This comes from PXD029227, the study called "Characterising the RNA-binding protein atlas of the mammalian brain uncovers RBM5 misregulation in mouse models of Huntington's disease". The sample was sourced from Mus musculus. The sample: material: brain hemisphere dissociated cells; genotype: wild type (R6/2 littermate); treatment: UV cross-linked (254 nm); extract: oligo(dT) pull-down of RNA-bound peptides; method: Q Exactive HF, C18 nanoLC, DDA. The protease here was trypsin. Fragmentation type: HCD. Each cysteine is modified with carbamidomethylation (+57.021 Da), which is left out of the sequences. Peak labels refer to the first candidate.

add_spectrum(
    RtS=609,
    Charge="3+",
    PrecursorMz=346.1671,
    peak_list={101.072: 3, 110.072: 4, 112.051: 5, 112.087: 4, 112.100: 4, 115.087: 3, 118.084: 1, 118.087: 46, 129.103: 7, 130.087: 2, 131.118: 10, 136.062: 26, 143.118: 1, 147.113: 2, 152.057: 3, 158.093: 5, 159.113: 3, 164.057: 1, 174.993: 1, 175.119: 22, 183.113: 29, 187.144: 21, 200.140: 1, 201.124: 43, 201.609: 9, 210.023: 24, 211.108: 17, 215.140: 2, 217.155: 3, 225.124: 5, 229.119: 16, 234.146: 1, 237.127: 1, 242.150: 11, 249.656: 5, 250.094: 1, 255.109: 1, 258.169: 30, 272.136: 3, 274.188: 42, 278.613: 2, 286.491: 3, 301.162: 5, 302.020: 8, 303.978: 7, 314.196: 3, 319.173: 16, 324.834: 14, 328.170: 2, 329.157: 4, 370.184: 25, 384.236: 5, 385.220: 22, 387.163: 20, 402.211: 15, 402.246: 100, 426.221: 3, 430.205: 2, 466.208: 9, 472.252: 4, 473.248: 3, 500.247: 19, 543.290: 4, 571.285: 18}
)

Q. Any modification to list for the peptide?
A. Yes, it has oxidation on M6.

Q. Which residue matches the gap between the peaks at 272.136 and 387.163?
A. Here the gap is 115.027, a match for aspartate (D) with its residue mass of 115.027.

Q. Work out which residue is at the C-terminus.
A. Arginine, written R.

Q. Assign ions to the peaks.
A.
175.119,y1 +R
319.173,y3 +GS
466.208,y4 +M[Oxidation]
272.136,b2 +DR
387.163,b3 +D
500.247,b4 +L
571.285,b5 +A
158.093,y1-17
301.162,y3-18
402.211,y4-64
473.248,y5-64
255.109,b2-17
472.252,a4
543.290,a5
324.834,precursor-64^3+
112.087,imm(R-17)

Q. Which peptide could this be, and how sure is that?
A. DRDLAM[Oxidation]GSR
Confidence: 0.99
Could also be: none

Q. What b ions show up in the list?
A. b2, b3, b4 and b5.

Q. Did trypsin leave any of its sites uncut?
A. The sequence shows 1: after R2.